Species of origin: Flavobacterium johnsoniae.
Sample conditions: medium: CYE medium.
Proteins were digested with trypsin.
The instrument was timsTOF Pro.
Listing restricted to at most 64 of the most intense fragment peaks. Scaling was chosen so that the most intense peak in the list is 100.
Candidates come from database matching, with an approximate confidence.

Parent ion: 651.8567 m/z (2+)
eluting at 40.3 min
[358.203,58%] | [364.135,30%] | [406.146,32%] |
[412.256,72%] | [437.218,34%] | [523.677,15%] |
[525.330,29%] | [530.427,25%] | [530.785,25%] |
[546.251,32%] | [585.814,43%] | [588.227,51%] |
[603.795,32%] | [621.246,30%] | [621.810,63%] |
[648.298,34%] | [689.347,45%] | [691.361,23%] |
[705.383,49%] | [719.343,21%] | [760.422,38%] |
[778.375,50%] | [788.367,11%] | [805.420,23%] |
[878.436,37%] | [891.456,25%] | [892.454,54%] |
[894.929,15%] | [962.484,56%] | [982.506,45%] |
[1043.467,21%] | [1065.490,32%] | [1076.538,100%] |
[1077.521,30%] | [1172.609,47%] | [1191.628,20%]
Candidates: {"ILNAIEYQNPK": "50%", "IINAIEYQNPK": "50%"}
The sequence fits with Ile and with Leu.
Neutral mass: 1301.699 Da
Peak annotations (top candidate):
[358.203,58%] y3+ | [364.135,30%] unknown | [406.146,32%] unknown |
[412.256,72%] b4+ | [437.218,34%] unknown | [523.677,15%] unknown |
[525.330,29%] b5+ | [530.427,25%] unknown | [530.785,25%] unknown |
[546.251,32%] unknown | [585.814,43%] unknown | [588.227,51%] unknown |
[603.795,32%] unknown | [621.246,30%] unknown | [621.810,63%] unknown |
[648.298,34%] unknown | [689.347,45%] unknown | [691.361,23%] unknown |
[705.383,49%] unknown | [719.343,21%] unknown | [760.422,38%] unknown |
[778.375,50%] y6+ | [788.367,11%] unknown | [805.420,23%] unknown |
[878.436,37%] unknown | [891.456,25%] y7+ | [892.454,54%] unknown |
[894.929,15%] unknown | [962.484,56%] y8+ | [982.506,45%] unknown |
[1043.467,21%] unknown | [1065.490,32%] unknown | [1076.538,100%] y9+ |
[1077.521,30%] unknown | [1172.609,47%] y10-NH3+ | [1191.628,20%] unknown